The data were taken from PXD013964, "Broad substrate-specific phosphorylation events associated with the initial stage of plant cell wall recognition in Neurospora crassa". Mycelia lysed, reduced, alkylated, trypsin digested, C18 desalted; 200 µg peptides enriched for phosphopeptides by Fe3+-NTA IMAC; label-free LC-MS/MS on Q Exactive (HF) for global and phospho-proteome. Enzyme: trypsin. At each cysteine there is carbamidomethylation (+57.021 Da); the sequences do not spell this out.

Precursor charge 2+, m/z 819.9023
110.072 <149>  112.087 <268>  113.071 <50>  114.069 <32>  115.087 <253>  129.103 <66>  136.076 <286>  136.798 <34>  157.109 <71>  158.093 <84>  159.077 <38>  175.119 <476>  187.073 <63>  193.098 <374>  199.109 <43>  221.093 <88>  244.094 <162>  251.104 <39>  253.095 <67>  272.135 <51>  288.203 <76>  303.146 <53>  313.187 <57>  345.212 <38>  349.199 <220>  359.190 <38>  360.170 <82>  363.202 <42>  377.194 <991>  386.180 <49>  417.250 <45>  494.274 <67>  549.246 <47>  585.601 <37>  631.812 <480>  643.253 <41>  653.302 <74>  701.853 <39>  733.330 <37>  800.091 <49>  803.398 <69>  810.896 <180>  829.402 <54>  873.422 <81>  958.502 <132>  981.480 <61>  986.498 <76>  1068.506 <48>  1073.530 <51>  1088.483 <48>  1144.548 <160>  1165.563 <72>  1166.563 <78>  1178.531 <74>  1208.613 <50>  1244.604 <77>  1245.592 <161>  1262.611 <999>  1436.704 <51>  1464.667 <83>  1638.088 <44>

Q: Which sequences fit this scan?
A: GYRPPSSQISYGGNR - 0.99

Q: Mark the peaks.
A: 175.12 y1, 653.30 y6, 981.48 y9, 1068.51 y10, 1165.56 y11, 1262.61 y12, 631.81 y12^2+, 221.09 b2, 377.19 b3, 873.42 b8, 986.50 b9, 1073.53 b10, 157.11 y1-H2O, 158.09 y1-NH3, 272.14 y2-NH3, 386.18 y4-NH3, 549.25 y5-NH3, 1244.60 y12-H2O, 1245.59 y12-NH3, 360.17 b3-NH3, 193.10 a2, 349.20 a3, 810.90 precursor-H2O^2+, 251.10 SY internal, 112.09 Imm-R-NH3, 136.08 Imm-Y, 1166.56 y11 iso1

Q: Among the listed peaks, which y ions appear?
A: y1, y6, y9, y10, y11 and y12.